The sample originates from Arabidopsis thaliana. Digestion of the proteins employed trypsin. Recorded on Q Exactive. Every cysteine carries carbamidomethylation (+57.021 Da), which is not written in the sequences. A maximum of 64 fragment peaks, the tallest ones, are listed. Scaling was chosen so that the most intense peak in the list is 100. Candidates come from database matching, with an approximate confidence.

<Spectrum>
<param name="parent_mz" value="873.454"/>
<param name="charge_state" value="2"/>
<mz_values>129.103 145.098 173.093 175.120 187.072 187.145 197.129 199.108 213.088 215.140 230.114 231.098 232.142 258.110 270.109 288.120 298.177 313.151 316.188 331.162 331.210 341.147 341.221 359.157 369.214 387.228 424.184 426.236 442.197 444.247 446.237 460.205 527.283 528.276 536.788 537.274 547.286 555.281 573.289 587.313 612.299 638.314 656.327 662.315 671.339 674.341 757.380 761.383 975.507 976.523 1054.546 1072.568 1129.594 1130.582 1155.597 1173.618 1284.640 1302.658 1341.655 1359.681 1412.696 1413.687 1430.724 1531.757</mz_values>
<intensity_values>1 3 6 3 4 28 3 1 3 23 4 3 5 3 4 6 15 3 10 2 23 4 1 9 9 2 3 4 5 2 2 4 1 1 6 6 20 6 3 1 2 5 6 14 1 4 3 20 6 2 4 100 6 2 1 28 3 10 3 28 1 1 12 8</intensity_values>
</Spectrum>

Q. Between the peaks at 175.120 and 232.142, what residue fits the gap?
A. The observed gap, 57.022, agrees with the residue mass of glycine (G), 57.021.

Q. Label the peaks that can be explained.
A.
ion	m/z
y1 +R	175.120
y2 +G	232.142
y3 +V	331.210
y4 +D	446.237
y5 +T	547.286
y6 +D	662.315
y7 +V	761.383
y9 +TI	975.507
y10 +P	1072.568
y10 2+	536.788
y11 +T	1173.618
y11 2+	587.313
y12 +E	1302.658
y13 +G	1359.681
y14 +A	1430.724
y15 +T	1531.757
b2 +TL	215.140
b3 +T	316.188
b4 +A	387.228
b5 +G	444.247
b6 +E	573.289
b7 +T	674.341
y10-NH3 2+	528.276
y11-H2O	1155.597
y12-H2O	1284.640
y13-H2O 2+	671.339
y14-H2O	1412.696
y14-NH3	1413.687
y15-H2O 2+	757.380
b2-H2O	197.129
b3-H2O	298.177
b4-H2O	369.214
b5-H2O	426.236
b6-H2O	555.281
b7-H2O	656.327
a2	187.145
int TA-CO	145.098
int TA	173.093
int GE	187.072
int TP	199.108
int ET-H2O	213.088
int TAG	230.114
int ET	231.098
int AGE	258.110
int GET-H2O	270.109
int GET	288.120
int TAGE	359.157

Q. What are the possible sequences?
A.
* TLTAGETPTIVDTDVGR - 99%